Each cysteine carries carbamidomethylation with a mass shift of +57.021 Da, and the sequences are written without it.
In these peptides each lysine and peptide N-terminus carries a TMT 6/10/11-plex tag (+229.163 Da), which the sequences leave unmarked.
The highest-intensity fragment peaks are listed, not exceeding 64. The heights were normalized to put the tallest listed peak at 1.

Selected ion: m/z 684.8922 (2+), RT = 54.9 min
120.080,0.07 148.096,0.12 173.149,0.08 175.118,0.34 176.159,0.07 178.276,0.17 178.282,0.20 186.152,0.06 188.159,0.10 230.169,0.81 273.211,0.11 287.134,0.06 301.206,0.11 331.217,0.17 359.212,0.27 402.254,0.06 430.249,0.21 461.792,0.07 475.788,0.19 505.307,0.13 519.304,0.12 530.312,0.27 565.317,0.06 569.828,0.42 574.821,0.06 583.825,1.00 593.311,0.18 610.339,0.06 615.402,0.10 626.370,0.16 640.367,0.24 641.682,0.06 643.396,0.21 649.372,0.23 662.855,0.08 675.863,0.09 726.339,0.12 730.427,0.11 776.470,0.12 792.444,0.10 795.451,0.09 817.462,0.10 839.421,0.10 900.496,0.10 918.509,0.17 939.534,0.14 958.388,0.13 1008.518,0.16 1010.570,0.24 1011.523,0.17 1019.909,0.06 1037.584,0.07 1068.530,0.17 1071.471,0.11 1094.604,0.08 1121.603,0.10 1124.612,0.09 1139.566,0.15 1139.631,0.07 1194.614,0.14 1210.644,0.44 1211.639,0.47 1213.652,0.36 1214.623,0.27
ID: EAYKSEIA
Confidence: 99%
Formula: C56[13C]8H103N11[15N]2O19 | Error: -0.3 ppm | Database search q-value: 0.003 | Neutral mass: 1367.770 Da | Termini: one end was not made by the enzyme | Order taken from the database: none
Fragment matches:
mz,ion
230.17,intact tag
331.22,a1
359.21,b1
402.25,a2
430.25,b2
475.79,b4(2+)
519.30,b5(2+)
565.32,a3
574.82,b6-H2O(2+)
583.83,b6(2+)
593.31,b3
640.37,b7(2+)
776.47,y5
939.53,y6
1010.57,y7

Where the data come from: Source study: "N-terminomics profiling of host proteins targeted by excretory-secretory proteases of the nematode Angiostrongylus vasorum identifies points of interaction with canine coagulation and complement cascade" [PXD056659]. Organisms in this study: Canis lupus familiaris and Angiostrongylus vasorum. Experimental condition: material: plasma (citrate); health: healthy; tmt channels: Angiostrongylus vasorum ESP-treated and PBS control, 5 dogs each; extract: post-polymer N-terminal peptides (TAILS). The digest was prepared with trypsin. Instrument = Orbitrap Fusion Lumos; fragmentation = HCD.